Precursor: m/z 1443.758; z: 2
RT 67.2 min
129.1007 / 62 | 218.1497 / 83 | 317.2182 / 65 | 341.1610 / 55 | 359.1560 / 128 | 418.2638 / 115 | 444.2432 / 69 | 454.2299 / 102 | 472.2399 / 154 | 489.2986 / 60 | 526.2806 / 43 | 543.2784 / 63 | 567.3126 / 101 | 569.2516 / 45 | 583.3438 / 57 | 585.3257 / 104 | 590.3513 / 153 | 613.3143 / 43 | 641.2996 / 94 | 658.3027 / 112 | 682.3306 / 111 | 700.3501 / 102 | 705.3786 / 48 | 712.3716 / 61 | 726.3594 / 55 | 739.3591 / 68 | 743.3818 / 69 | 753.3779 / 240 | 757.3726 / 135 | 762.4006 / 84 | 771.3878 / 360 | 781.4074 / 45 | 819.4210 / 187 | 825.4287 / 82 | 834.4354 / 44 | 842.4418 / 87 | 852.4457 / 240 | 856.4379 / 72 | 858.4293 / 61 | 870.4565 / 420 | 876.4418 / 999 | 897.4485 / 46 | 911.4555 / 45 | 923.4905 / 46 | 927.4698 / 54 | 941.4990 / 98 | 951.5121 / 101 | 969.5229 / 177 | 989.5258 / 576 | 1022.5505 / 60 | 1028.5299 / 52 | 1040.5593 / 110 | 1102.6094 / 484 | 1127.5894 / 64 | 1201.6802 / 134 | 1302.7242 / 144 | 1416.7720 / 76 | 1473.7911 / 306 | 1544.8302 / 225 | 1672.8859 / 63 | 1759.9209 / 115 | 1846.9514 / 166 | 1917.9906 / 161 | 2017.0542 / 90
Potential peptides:
1) GTEALLDAVVASSQAGNTVIIGGGDTATVAK	0.99
Modified residues: none
Calculated monoisotopic mass: 2885.4982 Da
Explained intensity: 81%
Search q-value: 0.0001
Observed mass: 2885.501 Da
Order not fixed by the main ion series: G1-A4, A30-K31
Peak identities: y1-H2O (129.1007), y2 (218.1497), y3 (317.2182), b4 (359.1560), y4 (418.2638), a5 (444.2432), b5-H2O (454.2299), b5 (472.2399), y5 (489.2986), b6-H2O (567.3126), b6 (585.3257), y6 (590.3513), b7 (700.3501), y7 (705.3786), b8-H2O (753.3779), y8 (762.4006), b8 (771.3878), y9 (819.4210), b9-H2O (852.4457), y10-H2O (858.4293), b9 (870.4565), y10 (876.4418), b10-H2O (951.5121), b10 (969.5229), y11 (989.5258), b11-H2O (1022.5505), b11 (1040.5593), y12 (1102.6094), b12 (1127.5894), y13 (1201.6802), y14 (1302.7242), y15 (1416.7720), y16 (1473.7911), y17 (1544.8302), y18 (1672.8859), y19 (1759.9209), y20 (1846.9514), y21 (1917.9906), y22 (2017.0542)

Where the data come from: The enzyme used for digestion was trypsin.